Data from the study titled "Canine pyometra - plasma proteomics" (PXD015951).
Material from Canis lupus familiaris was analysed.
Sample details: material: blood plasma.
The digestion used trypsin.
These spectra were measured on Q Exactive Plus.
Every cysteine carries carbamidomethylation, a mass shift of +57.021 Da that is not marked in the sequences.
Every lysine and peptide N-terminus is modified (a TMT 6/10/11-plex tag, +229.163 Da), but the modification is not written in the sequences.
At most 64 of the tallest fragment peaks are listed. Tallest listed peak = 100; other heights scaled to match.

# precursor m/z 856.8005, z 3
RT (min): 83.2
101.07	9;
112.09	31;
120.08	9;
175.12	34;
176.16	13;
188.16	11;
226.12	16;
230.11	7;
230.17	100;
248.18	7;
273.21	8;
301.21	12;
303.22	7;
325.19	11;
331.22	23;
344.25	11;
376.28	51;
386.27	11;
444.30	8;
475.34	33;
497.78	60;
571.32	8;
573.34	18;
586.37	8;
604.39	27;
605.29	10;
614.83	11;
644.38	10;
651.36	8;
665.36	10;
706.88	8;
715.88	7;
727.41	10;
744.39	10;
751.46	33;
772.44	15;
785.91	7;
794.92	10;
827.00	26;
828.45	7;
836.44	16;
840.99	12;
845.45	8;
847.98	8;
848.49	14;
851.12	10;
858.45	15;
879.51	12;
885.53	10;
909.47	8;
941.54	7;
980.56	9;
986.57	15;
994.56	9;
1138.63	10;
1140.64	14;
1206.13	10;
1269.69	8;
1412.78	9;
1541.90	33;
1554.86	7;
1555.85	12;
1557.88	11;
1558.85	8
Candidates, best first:
1. YKEDFSTTGTTQFEVK (confidence 99%)
PTMs: only the fixed ones; Chemical formula: C108[13C]12H185N22[15N]3O36; Explained intensity: 49%; Bond coverage: 12 of 15; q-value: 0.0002
Ion assignments: tag ion at 230.17, b4^2+ at 497.78, y1 at 376.28, y4 at 751.46, y2 at 475.34, y3 at 604.39, b11-H2O^2+ at 836.44, y5 at 879.51, b6^2+ at 614.83, y8 at 1138.63, prec-NH3^3+ at 851.12, b9^2+ at 744.39, b7^2+ at 665.36, b10^2+ at 794.92, Q immonium at 101.07, b4 at 994.56, y6 at 980.56, F immonium at 120.08, b8-H2O^2+ at 706.88, b12^2+ at 909.47, b11^2+ at 845.45, b5^2+ at 571.32, y3-H2O at 586.37, b8^2+ at 715.88, b10-H2O^2+ at 785.91